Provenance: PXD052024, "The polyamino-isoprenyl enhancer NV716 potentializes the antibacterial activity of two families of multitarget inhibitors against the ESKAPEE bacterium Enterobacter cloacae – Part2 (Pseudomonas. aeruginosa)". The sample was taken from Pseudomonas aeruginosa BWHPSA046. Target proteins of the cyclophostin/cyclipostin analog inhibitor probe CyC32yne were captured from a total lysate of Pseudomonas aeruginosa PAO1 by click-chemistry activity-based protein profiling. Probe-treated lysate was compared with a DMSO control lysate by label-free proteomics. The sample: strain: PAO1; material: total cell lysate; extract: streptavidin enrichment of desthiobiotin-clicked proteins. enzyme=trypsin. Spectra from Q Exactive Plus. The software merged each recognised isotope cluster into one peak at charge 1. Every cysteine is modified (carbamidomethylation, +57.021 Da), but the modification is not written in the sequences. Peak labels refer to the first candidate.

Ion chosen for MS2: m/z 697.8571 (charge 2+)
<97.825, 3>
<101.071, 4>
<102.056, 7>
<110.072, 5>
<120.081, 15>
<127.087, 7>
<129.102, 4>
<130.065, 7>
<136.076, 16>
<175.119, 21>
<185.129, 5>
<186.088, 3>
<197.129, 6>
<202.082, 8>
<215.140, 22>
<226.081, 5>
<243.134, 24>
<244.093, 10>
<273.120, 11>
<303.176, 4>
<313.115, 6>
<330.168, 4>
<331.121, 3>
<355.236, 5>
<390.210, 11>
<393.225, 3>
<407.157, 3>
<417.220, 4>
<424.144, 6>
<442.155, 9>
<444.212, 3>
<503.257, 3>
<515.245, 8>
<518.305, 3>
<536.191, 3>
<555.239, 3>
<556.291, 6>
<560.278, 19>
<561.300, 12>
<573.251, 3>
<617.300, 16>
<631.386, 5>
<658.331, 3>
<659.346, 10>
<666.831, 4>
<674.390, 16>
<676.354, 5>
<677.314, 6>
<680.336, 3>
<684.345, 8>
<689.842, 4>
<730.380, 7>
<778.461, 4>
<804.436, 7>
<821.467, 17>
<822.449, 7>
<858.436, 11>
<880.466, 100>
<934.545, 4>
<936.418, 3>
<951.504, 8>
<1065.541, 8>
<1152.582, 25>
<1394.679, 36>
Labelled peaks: 175.12: y1 +R, 393.23: y3 +AF, 556.29: y4 +Y, 684.35: y5 +Q, 880.47: y7 +PV, 951.50: y8 +A, 1065.54: y9 +N, 1152.58: y10 +S, 243.13: b2 +LE, 330.17: b3 +S, 444.21: b4 +N, 515.25: b5 +A, 215.14: a2, 186.09: internal NA, 197.13: internal PV, 202.08: internal SN, 273.12: internal SNA, 101.07: immonium Q, 102.06: immonium E, 120.08: immonium F, 136.08: immonium Y
Proposed peptide: LESNAPVQYAFR, confident, 99%
PTMs: none; Formula: C63H95N17O19; Theoretical neutral mass: 1393.6990 Da; Matched intensity: 50%; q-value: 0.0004; Order taken from the database: L1-E2, P6-V7, A10-F11